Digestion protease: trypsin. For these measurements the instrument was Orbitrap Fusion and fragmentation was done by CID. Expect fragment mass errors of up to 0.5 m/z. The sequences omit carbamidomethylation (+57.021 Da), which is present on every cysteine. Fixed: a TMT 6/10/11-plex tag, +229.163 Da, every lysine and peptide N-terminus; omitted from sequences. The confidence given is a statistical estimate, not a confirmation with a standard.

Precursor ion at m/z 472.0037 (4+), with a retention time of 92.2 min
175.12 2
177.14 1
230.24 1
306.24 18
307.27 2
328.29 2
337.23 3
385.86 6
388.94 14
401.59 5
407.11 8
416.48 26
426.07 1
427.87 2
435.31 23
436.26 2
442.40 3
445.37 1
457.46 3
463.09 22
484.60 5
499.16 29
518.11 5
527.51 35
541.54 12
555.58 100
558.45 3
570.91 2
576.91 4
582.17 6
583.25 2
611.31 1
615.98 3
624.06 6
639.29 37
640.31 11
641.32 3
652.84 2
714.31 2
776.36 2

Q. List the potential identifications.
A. GPDRDILLHGFEMR 0.99

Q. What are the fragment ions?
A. 306.24 is y2 | 385.86 is b5 2+ | 388.94 is y6 2+ | 416.48 is b9 3+ | 435.31 is y3 | 436.26 is y3 13C | 442.40 is b6 2+ | 463.09 is y11 3+ | 499.16 is b3 or b7 2+ | 527.51 is b12 3+ | 555.58 is b8 2+ | 558.45 is y9 2+ | 582.17 is y4 | 583.25 is y4 13C | 615.98 is y10 2+ | 624.06 is b9 2+ | 639.29 is y5 | 640.31 is y5 13C | 776.36 is y6

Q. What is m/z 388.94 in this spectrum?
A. m/z 388.94 corresponds to y6 2+, i.e. the last 6 residues (HGFEMR), charge 2+.

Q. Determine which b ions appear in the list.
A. b5, b6, b8, b9 and b12.